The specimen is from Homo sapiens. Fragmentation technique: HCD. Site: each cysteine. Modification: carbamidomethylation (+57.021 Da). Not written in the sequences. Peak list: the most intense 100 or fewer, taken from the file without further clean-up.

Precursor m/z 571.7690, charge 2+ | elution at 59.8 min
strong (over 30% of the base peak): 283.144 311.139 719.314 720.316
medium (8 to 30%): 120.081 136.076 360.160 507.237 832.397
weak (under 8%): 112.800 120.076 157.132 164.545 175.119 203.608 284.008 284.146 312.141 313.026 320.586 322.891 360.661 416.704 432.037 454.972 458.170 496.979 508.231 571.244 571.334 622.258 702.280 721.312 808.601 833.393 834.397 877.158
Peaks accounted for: 175.119 y1 +R; 507.237 y4 +MNS; 622.258 y5 +D; 719.314 y6 +P; 360.160 y6(2+); 832.397 y7 +I; 416.704 y7(2+); 311.139 b2 +FY; 283.144 a2; 458.170 int. PDMN; 120.081 imm(F); 136.076 imm(Y); 284.146 a2 13C; 312.141 b2 13C; 360.661 y6(2+) 13C; 720.316 y6 13C; 833.393 y7 13C; 834.397 y7 13C2
Ranking:
  FYIPDMNSR: firm, 99%
Mods: none
Formula: C51H75N13O15S
Error: +0.7 ppm
Cleavages seen: 5 of 8
Taxon: Homo sapiens
Order not shown by the fragments: F1-Y2, M6-S8